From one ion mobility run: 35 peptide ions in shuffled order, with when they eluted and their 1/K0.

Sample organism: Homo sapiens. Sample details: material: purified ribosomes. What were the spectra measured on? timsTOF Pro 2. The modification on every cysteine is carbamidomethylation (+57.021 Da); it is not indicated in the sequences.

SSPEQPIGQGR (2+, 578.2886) RT 17.9 min; 1/K0 = 0.845
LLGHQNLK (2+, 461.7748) RT 16.9 min; 1/K0 = 0.824
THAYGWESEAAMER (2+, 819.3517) RT 40.3 min; 1/K0 = 1.022
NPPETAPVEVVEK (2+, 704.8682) RT 47.4 min; 1/K0 = 0.973
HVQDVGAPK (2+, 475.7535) RT 10.5 min; 1/K0 = 0.800
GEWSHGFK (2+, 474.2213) RT 21.6 min; 1/K0 = 0.824
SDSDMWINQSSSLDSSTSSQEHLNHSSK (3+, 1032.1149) RT 49.3 min; 1/K0 = 1.097
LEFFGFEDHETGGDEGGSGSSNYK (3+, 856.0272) RT 72.6 min; 1/K0 = 0.930
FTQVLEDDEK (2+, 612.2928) RT 38.2 min; 1/K0 = 0.931
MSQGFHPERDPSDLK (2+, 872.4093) RT 29.3 min; 1/K0 = 1.052
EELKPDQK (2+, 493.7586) RT 9.5 min; 1/K0 = 0.825
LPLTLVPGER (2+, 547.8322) RT 72.4 min; 1/K0 = 0.852
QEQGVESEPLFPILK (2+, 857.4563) RT 91.2 min; 1/K0 = 1.052
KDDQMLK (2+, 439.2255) RT 10.4 min; 1/K0 = 0.774
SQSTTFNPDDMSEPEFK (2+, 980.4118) RT 65.0 min; 1/K0 = 1.108
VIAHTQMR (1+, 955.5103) RT 11.1 min; 1/K0 = 1.242
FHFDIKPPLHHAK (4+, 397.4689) RT 42.9 min; 1/K0 = 0.739
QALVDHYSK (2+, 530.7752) RT 17.4 min; 1/K0 = 0.861
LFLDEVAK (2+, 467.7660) RT 64.4 min; 1/K0 = 0.819
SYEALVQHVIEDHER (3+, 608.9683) RT 67.6 min; 1/K0 = 0.855
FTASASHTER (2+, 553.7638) RT 9.9 min; 1/K0 = 0.910
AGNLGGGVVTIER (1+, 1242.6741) RT 50.2 min; 1/K0 = 1.546
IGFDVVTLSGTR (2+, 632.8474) RT 80.2 min; 1/K0 = 0.929
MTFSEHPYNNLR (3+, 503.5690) RT 43.1 min; 1/K0 = 0.822
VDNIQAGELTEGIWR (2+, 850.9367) RT 80.7 min; 1/K0 = 1.064
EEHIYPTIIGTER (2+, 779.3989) RT 57.1 min; 1/K0 = 1.038
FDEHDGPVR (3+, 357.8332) RT 18.3 min; 1/K0 = 0.714
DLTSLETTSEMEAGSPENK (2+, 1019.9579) RT 63.6 min; 1/K0 = 1.130
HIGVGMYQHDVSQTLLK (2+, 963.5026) RT 57.6 min; 1/K0 = 1.238
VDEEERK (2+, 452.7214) RT 4.6 min; 1/K0 = 0.767
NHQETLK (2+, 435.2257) RT 8.8 min; 1/K0 = 0.800
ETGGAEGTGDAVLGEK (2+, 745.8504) RT 32.2 min; 1/K0 = 0.983
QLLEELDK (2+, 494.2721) RT 52.8 min; 1/K0 = 0.836
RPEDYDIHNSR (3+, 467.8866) RT 12.3 min; 1/K0 = 0.773
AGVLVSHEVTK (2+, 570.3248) RT 23.1 min; 1/K0 = 0.892